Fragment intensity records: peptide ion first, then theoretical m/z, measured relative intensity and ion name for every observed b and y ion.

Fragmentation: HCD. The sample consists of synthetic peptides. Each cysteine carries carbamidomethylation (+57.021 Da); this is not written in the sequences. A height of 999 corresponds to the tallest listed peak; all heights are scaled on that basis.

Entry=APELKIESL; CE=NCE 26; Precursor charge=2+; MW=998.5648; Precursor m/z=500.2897
132.102|59 (y1)
169.097|96 (b2)
219.134|103 (y2)
298.140|50 (b3)
348.177|7 (y3)
391.226|7 (b7²⁺)
411.224|19 (b4)
416.245|3 (y7²⁺)
434.742|24 (b8²⁺)
461.261|10 (y4)
464.771|999 (y8²⁺)
539.319|16 (b5)
589.356|63 (y5)
652.403|21 (b6)
702.440|119 (y6)
781.445|71 (b7)
831.482|211 (y7)
868.477|52 (b8)
928.535|45 (y8)

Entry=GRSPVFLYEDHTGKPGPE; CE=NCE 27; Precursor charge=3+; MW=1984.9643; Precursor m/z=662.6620
148.060|321 (y1)
214.130|92 (b2)
245.113|760 (y2)
301.162|106 (b3)
302.135|112 (y3)
322.679|62 (b6²⁺)
379.221|215 (b7²⁺)
399.187|966 (y4)
411.709|723 (y8²⁺)
460.753|48 (b8²⁺)
469.222|545 (y9²⁺)
497.283|229 (b5)
527.282|75 (y5)
533.744|208 (y10²⁺)
584.304|588 (y6)
615.275|300 (y11²⁺)
644.352|474 (b6)
651.317|999 (b11²⁺)
685.352|815 (y7)
701.841|498 (b12²⁺)
730.352|117 (b13²⁺)
745.352|115 (y13²⁺)
757.436|571 (b7)
794.399|610 (b14²⁺)
794.886|427 (y14²⁺)
822.410|256 (y8)
842.926|70 (b15²⁺)
843.412|183 (y15²⁺)
871.436|258 (b16²⁺)
886.928|180 (y16²⁺)
920.499|253 (b8)
937.437|246 (y9)
1049.542|266 (b9)
1066.480|136 (y10)
1164.568|428 (b10)
1229.543|77 (y11)

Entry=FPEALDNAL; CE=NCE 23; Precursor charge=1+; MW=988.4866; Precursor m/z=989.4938
445.208|134 (b4)
558.292|290 (b5)
616.330|167 (y6)
673.319|483 (b6)
745.373|86 (y7)
787.362|320 (b7)
842.425|120 (y8)
858.399|999 (b8)

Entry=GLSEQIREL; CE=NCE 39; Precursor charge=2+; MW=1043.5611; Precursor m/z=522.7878
132.102|58 (y1)
171.113|241 (b2)
258.145|65 (b3)
417.246|329 (y3)
530.330|329 (y4)
658.388|531 (y5)
784.431|18 (b7)
787.431|277 (y6)
874.463|999 (y7)
913.474|11 (b8)

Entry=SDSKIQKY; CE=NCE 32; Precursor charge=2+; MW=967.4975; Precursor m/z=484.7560
182.081|999 (y1)
203.066|666 (b2)
310.176|814 (y2)
383.727|761 (y6²⁺)
438.235|403 (y3)
441.240|180 (y7²⁺)
531.277|229 (b5)
551.319|227 (y4)
659.336|348 (b6)
766.446|337 (y6)

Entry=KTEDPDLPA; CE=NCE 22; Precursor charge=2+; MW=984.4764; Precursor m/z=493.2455
187.108|996 (y2)
230.150|1 (b2)
300.192|25 (y3)
343.653|3 (b6²⁺)
359.193|6 (b3)
400.195|17 (b7²⁺)
448.722|44 (b8²⁺)
474.219|39 (b4)
512.271|15 (y5)
627.298|3 (y6)
686.299|74 (b6)
756.341|1 (y7)
799.383|999 (b7)

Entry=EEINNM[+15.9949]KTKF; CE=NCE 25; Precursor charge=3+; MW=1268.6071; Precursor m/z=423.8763
166.086|105 (y1)
259.092|23 (b2)
262.166|8 (y4²⁺)
294.181|37 (y2)
335.683|31 (y5²⁺)
392.705|193 (y6²⁺)
395.229|39 (y3)
449.726|999 (y7²⁺)
506.268|509 (y8²⁺)
523.324|23 (y4)
570.790|36 (y9²⁺)
600.262|2 (b5)
670.359|18 (y5)
784.402|20 (y6)
898.445|12 (y7)

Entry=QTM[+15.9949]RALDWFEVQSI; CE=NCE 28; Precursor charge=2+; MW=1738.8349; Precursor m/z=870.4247
132.102|125 (y1)
219.134|155 (y2)
347.193|341 (y3)
446.261|85 (y4)
509.742|224 (b8²⁺)
583.277|214 (b9²⁺)
647.798|999 (b10²⁺)
697.332|250 (b11²⁺)
717.371|220 (b6)
722.372|69 (y6)
761.361|119 (b12²⁺)
804.877|151 (b13²⁺)
832.398|375 (b7)
1018.477|359 (b8)
1165.546|327 (b9)
1294.589|538 (b10)
1393.657|454 (b11)

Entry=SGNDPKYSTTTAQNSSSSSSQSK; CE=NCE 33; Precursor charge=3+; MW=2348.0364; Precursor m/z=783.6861
145.061|35 (b2)
147.113|52 (y1)
234.145|229 (y2)
259.104|53 (b3)
362.203|128 (y3)
374.131|97 (b4)
449.235|307 (y4)
475.714|39 (b9²⁺)
499.723|40 (y10²⁺)
526.238|30 (b10²⁺)
536.267|342 (y5)
563.752|27 (y11²⁺)
576.762|75 (b11²⁺)
612.281|52 (b12²⁺)
623.299|448 (y6)
676.310|47 (b13²⁺)
710.332|745 (y7)
776.847|56 (b15²⁺)
797.364|999 (y8)
849.374|169 (b8)
884.396|762 (y9)
950.421|154 (b9)
998.439|772 (y10)
1051.469|145 (b10)
1126.497|193 (y11)
1152.517|141 (b11)
1197.534|97 (y12)
1223.554|178 (b12)
1298.582|38 (y13)
1351.612|84 (b13)

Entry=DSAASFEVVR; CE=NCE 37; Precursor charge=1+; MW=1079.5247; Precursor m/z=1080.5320
175.119|860 (y1)
203.066|127 (b2)
274.103|431 (b3)
274.187|152 (y2)
345.140|371 (b4)
373.256|418 (y3)
432.173|324 (b5)
502.298|95 (y4)
579.241|107 (b6)
708.284|222 (b7)
965.505|999 (y9)